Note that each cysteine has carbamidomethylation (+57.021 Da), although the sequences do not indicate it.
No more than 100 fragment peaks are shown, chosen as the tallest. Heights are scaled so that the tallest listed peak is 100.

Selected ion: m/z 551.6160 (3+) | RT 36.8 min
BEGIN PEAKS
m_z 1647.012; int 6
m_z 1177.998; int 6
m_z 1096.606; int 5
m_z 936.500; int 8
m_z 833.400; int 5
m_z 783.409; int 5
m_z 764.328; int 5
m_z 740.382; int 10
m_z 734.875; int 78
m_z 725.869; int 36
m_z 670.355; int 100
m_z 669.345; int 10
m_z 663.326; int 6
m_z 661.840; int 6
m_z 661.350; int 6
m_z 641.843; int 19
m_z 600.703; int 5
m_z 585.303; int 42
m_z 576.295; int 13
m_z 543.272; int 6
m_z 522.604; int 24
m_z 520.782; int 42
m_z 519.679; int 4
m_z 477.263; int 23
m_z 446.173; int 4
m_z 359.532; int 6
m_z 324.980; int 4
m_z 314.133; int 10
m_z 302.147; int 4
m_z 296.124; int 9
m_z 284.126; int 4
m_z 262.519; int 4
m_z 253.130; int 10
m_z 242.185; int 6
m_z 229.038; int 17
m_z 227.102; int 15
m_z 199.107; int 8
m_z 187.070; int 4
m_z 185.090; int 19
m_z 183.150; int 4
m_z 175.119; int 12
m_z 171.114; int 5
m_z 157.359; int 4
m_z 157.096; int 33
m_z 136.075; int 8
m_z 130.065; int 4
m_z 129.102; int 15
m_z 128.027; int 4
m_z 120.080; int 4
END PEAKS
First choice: SPEGLESPVAGPSNRR (prob. 0.99)
Molecular formula: C68H113N23O25
Error: -1.0 ppm
Intensity explained: 78%
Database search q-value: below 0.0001
Source protein: E3 ubiquitin-protein ligase HECW1 (HECW1, Q76N89)
Protein positions: 783-798
Species: Homo sapiens
Annotation: 157.096 is a2; 171.114 is int GL; 175.119 is y1; 185.090 is b2; 187.070 is int EG; 199.107 is int PE-28; 227.102 is int PE; 296.124 is b3-18; 314.133 is b3; 477.263 is y9^2; 520.782 is y10^2; 522.604 is y15^3; 576.295 is y11-18^2; 585.303 is y11^2; 641.843 is y12^2; 661.350 is y13-18^2; 661.840 is y13-17^2; 669.345 is y6-17; 670.355 is y13^2; 725.869 is y14-18^2; 734.875 is y14^2; 740.382 is y7-17; 783.409 is y15^2; 936.500 is y9-17

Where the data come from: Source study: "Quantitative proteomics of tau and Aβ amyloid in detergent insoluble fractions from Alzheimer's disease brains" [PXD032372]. Origin (species): Homo sapiens. Sample conditions: material: frontal cortex; clinical group: Alzheimer's disease. Digestion enzyme: trypsin. Fragment spectra were generated by HCD and measured on Orbitrap Eclipse.